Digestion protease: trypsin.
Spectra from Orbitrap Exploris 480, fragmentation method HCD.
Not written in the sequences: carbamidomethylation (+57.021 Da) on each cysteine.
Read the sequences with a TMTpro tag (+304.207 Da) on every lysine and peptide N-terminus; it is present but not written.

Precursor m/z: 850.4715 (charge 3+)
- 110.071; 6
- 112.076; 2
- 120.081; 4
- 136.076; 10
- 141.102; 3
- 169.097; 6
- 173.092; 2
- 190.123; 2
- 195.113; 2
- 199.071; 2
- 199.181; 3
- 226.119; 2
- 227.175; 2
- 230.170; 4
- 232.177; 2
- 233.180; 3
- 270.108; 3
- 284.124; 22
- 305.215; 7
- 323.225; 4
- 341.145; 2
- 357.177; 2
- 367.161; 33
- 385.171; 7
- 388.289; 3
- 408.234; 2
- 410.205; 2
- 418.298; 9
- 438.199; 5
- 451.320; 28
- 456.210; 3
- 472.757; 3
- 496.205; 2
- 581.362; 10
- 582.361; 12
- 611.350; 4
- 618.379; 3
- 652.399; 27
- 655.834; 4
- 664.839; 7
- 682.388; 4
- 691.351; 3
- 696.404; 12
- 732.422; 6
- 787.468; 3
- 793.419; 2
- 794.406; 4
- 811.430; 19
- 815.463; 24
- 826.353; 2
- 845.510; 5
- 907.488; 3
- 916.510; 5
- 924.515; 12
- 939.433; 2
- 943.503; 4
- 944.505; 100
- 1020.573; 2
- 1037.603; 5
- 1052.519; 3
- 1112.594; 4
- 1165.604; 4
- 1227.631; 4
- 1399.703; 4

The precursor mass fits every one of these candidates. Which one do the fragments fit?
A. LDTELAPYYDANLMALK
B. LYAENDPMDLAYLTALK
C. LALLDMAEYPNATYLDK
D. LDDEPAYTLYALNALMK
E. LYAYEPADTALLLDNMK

It's E: LYAYEPADTALLLDNMK.

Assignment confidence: 0.90
Labelled peaks: 136.076 [immonium Y] | 141.102 [int. PA-CO] | 169.097 [int. PA] | 173.092 [int. TA] | 199.181 [int. LL-CO] | 227.175 [int. LL] | 284.124 [int. PAD] | 305.215 [intact tag] | 385.171 [int. PADT] | 418.298 [b(1)] | 451.320 [y(1)] | 456.210 [int. PADTA] | 581.362 [b(2)] | 582.361 [y(2)] | 652.399 [b(3)] | 696.404 [y(3)] | 787.468 [a(4)] | 793.419 [y(4)-H2O] | 794.406 [y(4)-NH3] | 811.430 [y(4)] | 815.463 [b(4)] | 907.488 [y(5)-NH3] | 916.510 [a(5)] | 924.515 [y(5)] | 944.505 [b(5)] | 1020.573 [y(6)-NH3] | 1037.603 [y(6)] | 1112.594 [b(7)] | 1227.631 [b(8)] | 1399.703 [b(10)]